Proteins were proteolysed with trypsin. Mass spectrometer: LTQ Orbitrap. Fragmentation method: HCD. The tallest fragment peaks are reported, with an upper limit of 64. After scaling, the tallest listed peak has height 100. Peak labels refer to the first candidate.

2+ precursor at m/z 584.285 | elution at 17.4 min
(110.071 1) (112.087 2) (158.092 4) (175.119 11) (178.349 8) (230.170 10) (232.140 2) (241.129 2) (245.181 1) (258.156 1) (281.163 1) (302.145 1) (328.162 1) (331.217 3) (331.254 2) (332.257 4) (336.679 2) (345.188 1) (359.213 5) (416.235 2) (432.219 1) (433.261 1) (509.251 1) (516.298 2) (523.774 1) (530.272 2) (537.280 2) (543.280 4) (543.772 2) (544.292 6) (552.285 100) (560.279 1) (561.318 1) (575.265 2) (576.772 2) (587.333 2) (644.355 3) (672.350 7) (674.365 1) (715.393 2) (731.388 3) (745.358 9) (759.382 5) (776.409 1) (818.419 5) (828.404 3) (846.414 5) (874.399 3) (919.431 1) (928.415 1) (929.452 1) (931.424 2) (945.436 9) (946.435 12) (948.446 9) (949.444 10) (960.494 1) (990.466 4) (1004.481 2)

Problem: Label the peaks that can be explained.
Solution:
* 175.119 = y(1) +R
* 359.213 = b(1) +(+229.16)-E
* 416.235 = b(2) +G
* 544.292 = b(3) +Q
* 672.350 = b(4) +Q
* 759.382 = b(5) +S
* 846.414 = b(6) +S
* 158.092 = y(1)-NH3
* 258.156 = y(2)-CH4SO
* 345.188 = y(3)-CH4SO
* 432.219 = y(4)-CH4SO
* 560.279 = y(5)-CH4SO
* 745.358 = y(7)-CH4SO
* 828.404 = b(6)-H2O
* 929.452 = b(7)-CH4SO
* 331.217 = a(1)
* 516.298 = a(3)
* 644.355 = a(4)
* 731.388 = a(5)
* 818.419 = a(6)
* 552.285 = parent-CH4SO++
* 112.087 = imm R-NH3
* 230.170 = tag ion

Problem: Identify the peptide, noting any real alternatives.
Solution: (+229.16)-EGQQSSM(+15.99)R (secure)

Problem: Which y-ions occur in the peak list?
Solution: y1.

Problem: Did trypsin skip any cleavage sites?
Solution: Zero missed sites.

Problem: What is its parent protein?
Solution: Aryl hydrocarbon receptor nuclear translocator 2 (ARNT2, Q9HBZ2, Homo sapiens), residues 221 to 228; the same sequence is also encoded elsewhere (other genes: 3).

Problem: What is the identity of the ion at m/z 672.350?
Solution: m/z 672.350 corresponds to b(4), i.e. the first 4 residues (EGQQ), charge 1+.